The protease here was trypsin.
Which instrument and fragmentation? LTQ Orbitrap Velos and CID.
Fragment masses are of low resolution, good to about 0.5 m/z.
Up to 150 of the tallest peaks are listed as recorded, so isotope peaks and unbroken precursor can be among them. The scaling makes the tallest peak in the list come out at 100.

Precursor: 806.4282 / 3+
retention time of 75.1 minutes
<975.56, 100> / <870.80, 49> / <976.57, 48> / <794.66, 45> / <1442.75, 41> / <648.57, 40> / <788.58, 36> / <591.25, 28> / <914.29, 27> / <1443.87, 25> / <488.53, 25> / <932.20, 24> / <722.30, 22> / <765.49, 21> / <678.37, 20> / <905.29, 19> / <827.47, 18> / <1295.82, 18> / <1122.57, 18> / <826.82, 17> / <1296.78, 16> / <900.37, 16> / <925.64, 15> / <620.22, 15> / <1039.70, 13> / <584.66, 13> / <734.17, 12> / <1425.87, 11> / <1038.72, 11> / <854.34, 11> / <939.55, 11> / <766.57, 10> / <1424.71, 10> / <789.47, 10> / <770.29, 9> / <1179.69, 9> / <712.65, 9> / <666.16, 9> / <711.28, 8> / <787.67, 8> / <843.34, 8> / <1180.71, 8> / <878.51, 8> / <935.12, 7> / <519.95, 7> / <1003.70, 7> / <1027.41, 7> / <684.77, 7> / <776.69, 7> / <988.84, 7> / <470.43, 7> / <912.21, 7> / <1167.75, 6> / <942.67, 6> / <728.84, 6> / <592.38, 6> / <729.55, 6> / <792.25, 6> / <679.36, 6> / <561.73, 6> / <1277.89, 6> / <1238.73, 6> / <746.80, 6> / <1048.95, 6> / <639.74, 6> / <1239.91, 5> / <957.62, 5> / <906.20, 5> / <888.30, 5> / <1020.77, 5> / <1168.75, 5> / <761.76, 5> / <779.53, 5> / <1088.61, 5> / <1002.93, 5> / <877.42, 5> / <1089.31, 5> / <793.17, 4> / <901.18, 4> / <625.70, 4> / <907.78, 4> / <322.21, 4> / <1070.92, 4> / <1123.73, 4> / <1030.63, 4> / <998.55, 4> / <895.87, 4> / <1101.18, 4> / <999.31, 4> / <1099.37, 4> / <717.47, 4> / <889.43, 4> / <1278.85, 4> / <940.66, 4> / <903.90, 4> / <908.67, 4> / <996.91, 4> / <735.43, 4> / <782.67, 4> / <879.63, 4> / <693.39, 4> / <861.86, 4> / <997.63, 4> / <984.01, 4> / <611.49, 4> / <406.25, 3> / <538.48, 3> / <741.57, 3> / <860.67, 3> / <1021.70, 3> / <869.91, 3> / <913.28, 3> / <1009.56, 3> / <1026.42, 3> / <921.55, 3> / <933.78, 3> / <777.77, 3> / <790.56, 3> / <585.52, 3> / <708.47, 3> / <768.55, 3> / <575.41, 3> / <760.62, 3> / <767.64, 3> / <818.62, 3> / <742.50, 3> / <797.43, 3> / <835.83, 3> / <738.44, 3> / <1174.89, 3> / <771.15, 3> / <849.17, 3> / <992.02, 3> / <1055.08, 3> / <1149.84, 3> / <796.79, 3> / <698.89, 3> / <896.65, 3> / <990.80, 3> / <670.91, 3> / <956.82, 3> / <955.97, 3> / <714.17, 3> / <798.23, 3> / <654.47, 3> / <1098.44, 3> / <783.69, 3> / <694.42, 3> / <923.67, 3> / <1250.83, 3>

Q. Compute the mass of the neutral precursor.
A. Taking the proton mass 1.00728 off the m/z and then multiplying by 3 gives 2416.263 Da.

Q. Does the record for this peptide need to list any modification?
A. No, none.

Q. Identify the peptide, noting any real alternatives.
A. QLVTLGVDVIEAGFPISSPGDFR
How sure: secure

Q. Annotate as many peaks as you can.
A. 322.21: y(2); 488.53: y(9)²⁺; 584.66: b(11)²⁺; 591.25: y(5); 592.38: y(5) iso1; 620.22: b(12)²⁺; 648.57: b(13)²⁺; 678.37: y(6); 679.36: y(6) iso1; 722.30: b(14)²⁺; 765.49: y(7); 766.57: y(7) iso1; 770.29: b(15)²⁺; 854.34: y(16)²⁺; 870.80: b(17)²⁺; 878.51: y(8); 879.63: y(8) iso1; 905.29: b(18)-H2O²⁺; 914.29: b(18)²⁺; 925.64: b(9); 932.20: y(18)²⁺; 975.56: y(9); 976.57: y(9) iso1; 1038.72: b(10); 1122.57: y(10); 1123.73: y(10) iso1; 1167.75: b(11); 1168.75: b(11) iso1; 1179.69: y(11); 1180.71: y(11) iso1; 1238.73: b(12); 1239.91: b(12) iso1; 1295.82: b(13); 1296.78: b(13) iso1; 1425.87: b(14)-NH3; 1442.75: b(14); 1443.87: b(14) iso1

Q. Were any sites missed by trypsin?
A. None present.

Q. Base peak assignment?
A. m/z: 975.56 | Ion: y(9) | Description: the last 9 residues (PISSPGDFR), charge 1+

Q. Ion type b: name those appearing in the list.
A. b9, b10, b11, b12, b13, b14, b15, b17 and b18.

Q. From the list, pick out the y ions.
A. y2, y5, y6, y7, y8, y9, y10, y11, y16 and y18.